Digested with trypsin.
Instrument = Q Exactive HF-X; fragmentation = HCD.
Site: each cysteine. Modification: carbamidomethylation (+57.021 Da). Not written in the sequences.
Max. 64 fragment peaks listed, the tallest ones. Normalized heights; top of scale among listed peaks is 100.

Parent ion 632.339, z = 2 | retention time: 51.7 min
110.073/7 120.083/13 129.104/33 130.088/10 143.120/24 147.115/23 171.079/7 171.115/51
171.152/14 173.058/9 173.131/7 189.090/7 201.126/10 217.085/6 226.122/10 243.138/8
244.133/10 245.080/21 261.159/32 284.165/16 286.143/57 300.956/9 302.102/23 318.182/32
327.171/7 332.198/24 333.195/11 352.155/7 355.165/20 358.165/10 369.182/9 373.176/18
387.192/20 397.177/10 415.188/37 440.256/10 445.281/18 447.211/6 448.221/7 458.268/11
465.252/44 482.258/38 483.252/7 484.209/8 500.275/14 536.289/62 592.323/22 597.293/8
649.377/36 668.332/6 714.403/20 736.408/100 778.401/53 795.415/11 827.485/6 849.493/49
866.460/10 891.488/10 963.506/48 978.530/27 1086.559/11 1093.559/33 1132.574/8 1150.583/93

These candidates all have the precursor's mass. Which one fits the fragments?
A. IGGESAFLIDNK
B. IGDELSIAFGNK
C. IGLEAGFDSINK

Best fit: B
The counts of b and y ions that match are 5 for A, 14 for B and 5 for C.

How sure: confident
Peak labels: 120.083 (imm(F)) | 129.104 (y1-H2O) | 130.088 (y1-NH3) | 143.120 (a2) | 147.115 (y1) | 171.115 (b2) | 173.058 (GD internal) | 173.131 (LS-CO internal) | 201.126 (LS internal) | 217.085 (DE-CO internal) | 243.138 (EL internal) | 244.133 (y2-NH3) | 245.080 (DE internal) | 261.159 (y2) | 286.143 (b3) | 302.102 (GDE internal) | 318.182 (y3) | 332.198 (IAF internal) | 358.165 (DEL internal) | 387.192 (a4) | 397.177 (b4-H2O) | 415.188 (b4) | 448.221 (y4-NH3) | 465.252 (y4) | 536.289 (y5) | 597.293 (b6-H2O) | 649.377 (y6) | 736.408 (y7) | 849.493 (y8) | 978.530 (y9) | 1093.559 (y10) | 1132.574 (y11-H2O) | 1150.583 (y11)